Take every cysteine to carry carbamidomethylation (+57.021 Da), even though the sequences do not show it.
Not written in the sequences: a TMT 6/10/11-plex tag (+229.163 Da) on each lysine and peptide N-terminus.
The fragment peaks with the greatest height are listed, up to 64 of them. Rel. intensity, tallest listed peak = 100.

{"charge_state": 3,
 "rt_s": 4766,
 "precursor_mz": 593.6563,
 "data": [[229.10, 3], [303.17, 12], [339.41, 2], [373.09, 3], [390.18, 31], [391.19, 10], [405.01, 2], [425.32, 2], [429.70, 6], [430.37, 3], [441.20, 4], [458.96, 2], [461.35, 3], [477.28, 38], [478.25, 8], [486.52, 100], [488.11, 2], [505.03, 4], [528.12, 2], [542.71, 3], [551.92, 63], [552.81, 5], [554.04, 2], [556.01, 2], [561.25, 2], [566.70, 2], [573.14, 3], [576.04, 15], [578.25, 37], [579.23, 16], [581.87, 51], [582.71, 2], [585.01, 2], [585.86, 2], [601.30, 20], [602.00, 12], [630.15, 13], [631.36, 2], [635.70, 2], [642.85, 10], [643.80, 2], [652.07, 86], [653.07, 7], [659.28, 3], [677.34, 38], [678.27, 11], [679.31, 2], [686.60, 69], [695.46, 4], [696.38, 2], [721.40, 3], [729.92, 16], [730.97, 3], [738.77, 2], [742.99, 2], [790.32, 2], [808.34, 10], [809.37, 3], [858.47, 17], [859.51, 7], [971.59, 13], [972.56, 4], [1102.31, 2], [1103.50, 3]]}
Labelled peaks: 486.52: b7++, 652.07: b10++, 686.60: b11-H2O++, 551.92: b8++, 677.34: y6, 477.28: y4, 578.25: y5, 390.18: y3, 601.30: b9++, 858.47: b6, 579.23: y5 isotope, 729.92: b12-H2O++, 971.59: b7, 303.17: y2, 678.27: y6 isotope, 642.85: b10-H2O++, 808.34: y7, 391.19: y3 isotope, 478.25: y4 isotope, 859.51: b6 isotope, 972.56: b7 isotope, 695.46: b11++, 430.37: b2, 809.37: y7 isotope, 461.35: y8++, 659.28: y6-H2O
Match: AETVLDLMVTSSQR [0.99]
Modified residues: only the fixed ones
Chemical formula: C72[13C]4H132N19[15N]O26S
Explained intensity: 78%
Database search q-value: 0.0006
From protein: Ankyrin repeat and SOCS box protein 6 (Asb6, Q91ZU1)
Residues: 324-337
Species: Mus musculus

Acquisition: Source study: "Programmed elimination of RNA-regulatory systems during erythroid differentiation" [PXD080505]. Species in the dataset: Homo sapiens and Mus musculus. Sample conditions: material: sorted blood reticulocytes; method: TMT multiplexed, SPS-MS3 with FAIMS; fraction: BPRP fraction 12. Digestion protease: trypsin. The fragmentation method was CID. MS2 resolution: low (0.5 m/z tolerance).